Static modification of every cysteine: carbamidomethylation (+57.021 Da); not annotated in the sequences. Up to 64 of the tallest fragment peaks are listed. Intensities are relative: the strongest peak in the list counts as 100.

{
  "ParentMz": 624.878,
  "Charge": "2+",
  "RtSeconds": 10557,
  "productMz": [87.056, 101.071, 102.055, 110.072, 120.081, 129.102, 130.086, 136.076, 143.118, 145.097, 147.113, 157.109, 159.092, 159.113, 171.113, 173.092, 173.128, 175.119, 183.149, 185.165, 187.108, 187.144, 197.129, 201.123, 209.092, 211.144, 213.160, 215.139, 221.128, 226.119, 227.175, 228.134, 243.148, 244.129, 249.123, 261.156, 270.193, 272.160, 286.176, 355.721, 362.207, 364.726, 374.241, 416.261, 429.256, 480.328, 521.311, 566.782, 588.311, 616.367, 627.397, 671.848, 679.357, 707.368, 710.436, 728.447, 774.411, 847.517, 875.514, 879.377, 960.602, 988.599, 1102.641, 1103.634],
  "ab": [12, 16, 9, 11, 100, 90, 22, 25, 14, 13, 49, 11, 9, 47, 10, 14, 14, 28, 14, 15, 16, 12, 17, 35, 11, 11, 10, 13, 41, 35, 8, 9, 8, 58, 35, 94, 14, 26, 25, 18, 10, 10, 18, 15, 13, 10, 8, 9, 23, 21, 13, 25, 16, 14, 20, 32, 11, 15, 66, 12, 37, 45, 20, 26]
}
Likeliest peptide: RIPIFTFINK - 99%
Modifications: none
Elemental formula: C61H97N15O13
Monoisotopic mass: 1247.7390 Da
Matched intensity: 62%
Bonds covered: 7 of 9
What each peak is: imm(N) = 87.06, imm(F) = 120.08, y1-H2O = 129.10, y1-NH3 = 130.09, y1 = 147.11, internal IP-CO = 183.15, internal IP = 211.14, internal FT-CO = 221.13, internal IN = 228.13, y2-NH3 = 244.13, internal FT = 249.12, y2 = 261.16, b2 = 270.19, b6-H2O^2+ = 355.72, internal IFT = 362.21, b6^2+ = 364.73, y3 = 374.24, b7-H2O^2+ = 429.26, b4 = 480.33, y4 = 521.31, prec-NH3^2+ = 616.37, b5 = 627.40, b6-H2O = 710.44, b6 = 728.45, a7 = 847.52, b7 = 875.51, a8 = 960.60, b8 = 988.60, b9 = 1102.64, b9 isotope = 1103.63

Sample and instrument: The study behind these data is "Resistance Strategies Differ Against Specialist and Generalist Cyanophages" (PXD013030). Peptides were generated by digestion with trypsin. Mass spectrometer: Q Exactive. Fragmentation method: HCD.